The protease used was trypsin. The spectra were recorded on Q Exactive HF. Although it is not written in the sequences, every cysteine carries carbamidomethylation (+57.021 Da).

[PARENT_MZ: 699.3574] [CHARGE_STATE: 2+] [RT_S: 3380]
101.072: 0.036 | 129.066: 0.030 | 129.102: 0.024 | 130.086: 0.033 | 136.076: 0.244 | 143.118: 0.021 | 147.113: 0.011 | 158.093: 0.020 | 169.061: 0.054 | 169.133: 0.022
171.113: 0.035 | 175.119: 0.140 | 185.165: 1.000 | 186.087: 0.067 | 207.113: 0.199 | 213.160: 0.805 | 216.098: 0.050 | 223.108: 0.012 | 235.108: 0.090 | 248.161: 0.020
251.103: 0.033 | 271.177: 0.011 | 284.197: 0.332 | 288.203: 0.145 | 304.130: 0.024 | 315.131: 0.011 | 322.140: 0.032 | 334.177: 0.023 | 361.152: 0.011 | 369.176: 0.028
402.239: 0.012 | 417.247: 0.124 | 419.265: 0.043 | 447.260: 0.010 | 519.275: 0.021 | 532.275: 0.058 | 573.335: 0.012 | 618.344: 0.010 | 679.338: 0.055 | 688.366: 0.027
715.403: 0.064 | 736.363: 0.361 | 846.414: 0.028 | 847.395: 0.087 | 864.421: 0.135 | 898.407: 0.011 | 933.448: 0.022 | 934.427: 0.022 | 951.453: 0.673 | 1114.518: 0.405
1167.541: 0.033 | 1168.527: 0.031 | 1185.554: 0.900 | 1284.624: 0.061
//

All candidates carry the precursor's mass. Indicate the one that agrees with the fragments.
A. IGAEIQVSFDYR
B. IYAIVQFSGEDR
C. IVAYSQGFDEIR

Candidate C: IVAYSQGFDEIR. Per candidate, the matched b and y ions number 3 for A, 2 for B and 14 for C.

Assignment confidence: confident
Annotated peaks: 185.165 [a2] | 1185.554 [y10] | 213.160 [b2] | 951.453 [y8] | 1114.518 [y9] | 736.363 [y6] | 284.197 [b3] | 136.076 [Imm-Y] | 207.113 [int. AY-CO] | 288.203 [y2] | 175.119 [y1] | 864.421 [y7] | 417.247 [y3] | 235.108 [int. AY] | 847.395 [y7-NH3] | 186.087 [int. QG] | 1284.624 [y11] | 532.275 [y4] | 679.338 [y5] | 216.098 [int. SQ] | 419.265 [a4] | 101.072 [Imm-Q] | 171.113 [int. VA] | 251.103 [int. YS] | 1167.541 [y10-H2O] | 322.140 [int. AYS] | 1168.527 [y10-NH3] | 846.414 [y7-H2O] | 304.130 [int. AYS-H2O] | 334.177 [int. VAY] | 933.448 [y8-H2O] | 934.427 [y8-NH3] | 143.118 [int. VA-CO] | 158.093 [y1-NH3] | 223.108 [int. YS-CO] | 271.177 [y2-NH3] | 447.260 [b4]